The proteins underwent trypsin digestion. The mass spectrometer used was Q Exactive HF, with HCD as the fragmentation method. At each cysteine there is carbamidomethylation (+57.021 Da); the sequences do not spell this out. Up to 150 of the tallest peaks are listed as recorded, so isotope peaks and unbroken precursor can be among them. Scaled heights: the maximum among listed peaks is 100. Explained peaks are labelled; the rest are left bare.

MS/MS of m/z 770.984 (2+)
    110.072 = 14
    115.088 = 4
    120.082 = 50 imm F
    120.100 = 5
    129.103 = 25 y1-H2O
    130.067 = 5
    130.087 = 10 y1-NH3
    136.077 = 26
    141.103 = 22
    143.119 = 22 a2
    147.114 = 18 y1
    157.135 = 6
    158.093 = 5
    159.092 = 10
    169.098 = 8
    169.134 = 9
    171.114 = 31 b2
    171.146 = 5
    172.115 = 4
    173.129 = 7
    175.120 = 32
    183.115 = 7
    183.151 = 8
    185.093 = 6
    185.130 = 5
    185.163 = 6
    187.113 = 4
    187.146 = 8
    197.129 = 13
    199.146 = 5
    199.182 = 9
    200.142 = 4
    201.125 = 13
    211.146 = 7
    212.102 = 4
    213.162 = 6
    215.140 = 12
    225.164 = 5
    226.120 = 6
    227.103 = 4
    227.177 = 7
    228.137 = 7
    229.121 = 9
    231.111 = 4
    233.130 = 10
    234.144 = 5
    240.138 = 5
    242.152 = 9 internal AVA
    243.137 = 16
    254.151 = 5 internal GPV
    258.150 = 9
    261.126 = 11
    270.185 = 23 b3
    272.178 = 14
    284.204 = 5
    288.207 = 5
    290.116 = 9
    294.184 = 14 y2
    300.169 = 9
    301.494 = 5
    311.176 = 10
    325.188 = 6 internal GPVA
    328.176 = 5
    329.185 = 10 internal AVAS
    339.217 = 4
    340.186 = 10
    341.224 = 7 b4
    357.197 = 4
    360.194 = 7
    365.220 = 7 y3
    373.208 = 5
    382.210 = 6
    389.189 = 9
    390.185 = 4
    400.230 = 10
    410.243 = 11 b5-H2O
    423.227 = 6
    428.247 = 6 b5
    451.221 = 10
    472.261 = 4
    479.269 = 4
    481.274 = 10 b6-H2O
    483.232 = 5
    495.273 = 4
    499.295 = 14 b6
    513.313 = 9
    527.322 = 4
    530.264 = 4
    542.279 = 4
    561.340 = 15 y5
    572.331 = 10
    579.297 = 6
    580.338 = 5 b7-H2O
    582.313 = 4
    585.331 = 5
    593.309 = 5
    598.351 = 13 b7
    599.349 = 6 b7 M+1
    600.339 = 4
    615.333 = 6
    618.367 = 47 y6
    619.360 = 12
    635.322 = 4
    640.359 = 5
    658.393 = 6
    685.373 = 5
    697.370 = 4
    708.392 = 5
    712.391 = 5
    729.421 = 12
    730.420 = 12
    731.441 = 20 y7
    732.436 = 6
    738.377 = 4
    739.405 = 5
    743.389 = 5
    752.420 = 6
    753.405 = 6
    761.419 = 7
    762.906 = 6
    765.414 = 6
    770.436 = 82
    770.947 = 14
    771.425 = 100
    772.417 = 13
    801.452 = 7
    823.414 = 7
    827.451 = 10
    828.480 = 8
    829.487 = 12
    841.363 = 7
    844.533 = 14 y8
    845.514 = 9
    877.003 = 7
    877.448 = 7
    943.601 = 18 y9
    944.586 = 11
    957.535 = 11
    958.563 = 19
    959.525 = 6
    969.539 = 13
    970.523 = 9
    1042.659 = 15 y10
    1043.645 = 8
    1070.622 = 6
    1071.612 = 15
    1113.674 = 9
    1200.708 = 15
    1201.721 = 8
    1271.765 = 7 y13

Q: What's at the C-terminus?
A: K, that is, lysine.

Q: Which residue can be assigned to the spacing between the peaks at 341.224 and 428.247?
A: Difference 87.023, in line with serine (S) (residue mass 87.032).

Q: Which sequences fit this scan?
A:
  VAVASAVVLLGPVAFK (prob. 0.99)

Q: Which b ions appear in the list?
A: b2, b3, b4, b5, b6 and b7.

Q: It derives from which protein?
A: Molybdenum cofactor biosynthesis protein 1 (MOCS1, Q9NZB8), residues 505 to 520.